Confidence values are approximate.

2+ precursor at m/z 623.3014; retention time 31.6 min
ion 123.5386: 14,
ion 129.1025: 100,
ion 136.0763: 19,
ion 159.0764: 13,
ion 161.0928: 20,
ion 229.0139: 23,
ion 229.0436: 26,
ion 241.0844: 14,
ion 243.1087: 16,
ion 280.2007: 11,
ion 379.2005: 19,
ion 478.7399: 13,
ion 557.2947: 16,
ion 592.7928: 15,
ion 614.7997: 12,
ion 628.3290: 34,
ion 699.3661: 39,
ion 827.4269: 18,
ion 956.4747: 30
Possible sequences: {"KEADLAAQEEAA": "99%"}
PTMs: none | Molecular formula: C51H84N14O22 | Calculated monoisotopic mass: 1244.5885 Da | Mass error: -0.2 ppm | Share of listed intensity explained: 38% | Backbone bonds with an ion: 6 of 11 | Order taken from the database: K1-L5
Assigned peaks: 161.09 is y2, 478.74 is b9²⁺, 557.29 is b5, 628.33 is b6, 699.37 is b7, 827.43 is b8, 956.47 is b9

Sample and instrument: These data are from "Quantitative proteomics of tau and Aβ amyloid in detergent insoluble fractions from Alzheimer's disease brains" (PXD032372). Source species: Homo sapiens. Sample details: material: frontal cortex; clinical group: Alzheimer's disease. Digestion: Lys-N. Setup: Orbitrap Eclipse, HCD.